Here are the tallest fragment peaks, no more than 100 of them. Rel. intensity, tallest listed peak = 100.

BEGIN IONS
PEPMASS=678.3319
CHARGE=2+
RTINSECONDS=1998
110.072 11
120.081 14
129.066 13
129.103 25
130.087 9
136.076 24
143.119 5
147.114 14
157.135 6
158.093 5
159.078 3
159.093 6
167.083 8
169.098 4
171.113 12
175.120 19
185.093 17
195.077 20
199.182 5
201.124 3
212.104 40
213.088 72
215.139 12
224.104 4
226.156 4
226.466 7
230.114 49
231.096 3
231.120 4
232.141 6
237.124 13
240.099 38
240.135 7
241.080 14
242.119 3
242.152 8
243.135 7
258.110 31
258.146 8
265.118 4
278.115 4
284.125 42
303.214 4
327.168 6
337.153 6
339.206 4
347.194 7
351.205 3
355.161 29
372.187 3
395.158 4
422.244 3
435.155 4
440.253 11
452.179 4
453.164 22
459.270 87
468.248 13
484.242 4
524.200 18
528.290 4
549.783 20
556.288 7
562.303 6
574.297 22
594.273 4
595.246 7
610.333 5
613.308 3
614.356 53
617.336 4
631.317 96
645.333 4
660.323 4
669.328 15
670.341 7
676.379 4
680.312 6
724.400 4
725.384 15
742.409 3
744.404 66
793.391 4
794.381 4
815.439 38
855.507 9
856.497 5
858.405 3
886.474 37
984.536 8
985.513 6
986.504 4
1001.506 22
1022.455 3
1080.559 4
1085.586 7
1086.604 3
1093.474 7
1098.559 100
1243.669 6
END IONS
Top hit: QEPDAALGN(+0.98)GGLGR (high)
Formula: C55H90N18O22 | Monoisotopic mass: 1354.6477 Da | Precursor error: +1.1 ppm | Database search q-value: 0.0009 | Observed mass: 1354.649 Da | Order not shown by the fragments: Q1-E2, G10-L12
Peak labels: 143.119 [internal-LG-28], 158.093 [y1-17], 171.113 [internal-LG], 175.120 [y1], 185.093 [internal-PD-28], 213.088 [internal-PD], 230.114 [a2], 231.120 [a2 13C], 232.141 [y2], 240.099 [b2-18], 241.080 [b2-17], 242.152 [internal-ALG], 258.110 [b2], 284.125 [internal-PDA], 327.168 [a3], 337.153 [b3-18], 355.161 [b3], 452.179 [b4-18], 453.164 [b4-17], 459.270 [y5], 468.248 [internal-PDAAL], 524.200 [b5-17], 549.783 [y12^2], 574.297 [y6], 631.317 [y7], 669.328 [precursor-18^2], 744.404 [y8], 815.439 [y9], 886.474 [y10], 1001.506 [y11], 1098.559 [y12]

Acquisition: Digestion of the proteins employed trypsin. Fragmentation technique: HCD.